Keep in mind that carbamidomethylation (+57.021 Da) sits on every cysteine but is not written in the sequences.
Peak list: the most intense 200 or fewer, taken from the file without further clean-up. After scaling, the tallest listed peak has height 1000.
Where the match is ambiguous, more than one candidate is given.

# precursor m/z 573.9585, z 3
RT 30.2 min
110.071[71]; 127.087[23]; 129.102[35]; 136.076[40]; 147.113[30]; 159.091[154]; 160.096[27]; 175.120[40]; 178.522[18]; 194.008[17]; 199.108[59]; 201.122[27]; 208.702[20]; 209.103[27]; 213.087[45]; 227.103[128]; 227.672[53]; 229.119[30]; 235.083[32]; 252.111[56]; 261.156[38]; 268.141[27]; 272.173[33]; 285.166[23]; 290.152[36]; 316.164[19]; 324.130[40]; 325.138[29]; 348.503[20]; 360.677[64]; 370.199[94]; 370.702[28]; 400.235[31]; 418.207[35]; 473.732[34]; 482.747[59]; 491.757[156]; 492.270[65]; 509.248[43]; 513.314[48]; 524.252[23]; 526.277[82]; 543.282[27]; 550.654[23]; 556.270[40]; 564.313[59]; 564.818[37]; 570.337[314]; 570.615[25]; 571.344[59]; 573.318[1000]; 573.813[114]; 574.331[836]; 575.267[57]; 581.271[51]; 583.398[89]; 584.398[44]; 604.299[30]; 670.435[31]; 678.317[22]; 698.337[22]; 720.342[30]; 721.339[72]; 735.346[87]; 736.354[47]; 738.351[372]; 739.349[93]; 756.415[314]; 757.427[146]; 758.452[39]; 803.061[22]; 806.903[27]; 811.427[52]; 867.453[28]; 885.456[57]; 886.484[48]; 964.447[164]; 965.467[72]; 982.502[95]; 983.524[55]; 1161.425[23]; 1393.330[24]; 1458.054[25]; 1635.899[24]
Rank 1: QRPGSPDPEWGLQPR 99%
Molecular formula: C75H114N24O23; Share of listed intensity explained: 42%; Bonds covered: 10 of 14; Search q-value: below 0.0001; Source protein: Transmembrane protein C16orf54 (C16orf54, Q6UWD8); Protein positions: 190-204; Neutral mass: 1718.854 Da
Explained peaks: b7 (738.35) | y6 (756.42) | y5 (570.34) | b9 (964.45) | y8^2 (491.76) | imm. W (159.09) | int(PE) (227.10) | y8 (982.50) | y6-NH3^2 (370.20) | b7 iso1 (739.35) | b5 (526.28) | b7-NH3 (721.34) | y8-NH3 (965.47) | b7-H2O^2 (360.68) | int(PE-CO) (199.11) | y5 iso1 (571.34) | y8-H2O^2 (482.75) | y7 (885.46) | y4 (513.31) | int(PD) (213.09) | b5-NH3 (509.25) | y1 (175.12) | b8^2 (418.21) | y2 (272.17) | y3 (400.24) | b7-H2O (720.34) | y7-H2O (867.45) | y6-NH3^2 iso1 (370.70) | b2-NH3 (268.14) | imm. W iso1 (160.10) | b2 (285.17)

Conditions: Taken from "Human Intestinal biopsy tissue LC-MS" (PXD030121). Biological source: Homo sapiens. Recorded for this sample: material: colon biopsy tissue; clinical group: severe ulcerative colitis; treatment: none (no infliximab history). enzyme=trypsin. MS/MS on Orbitrap Exploris 480, fragmentation by HCD.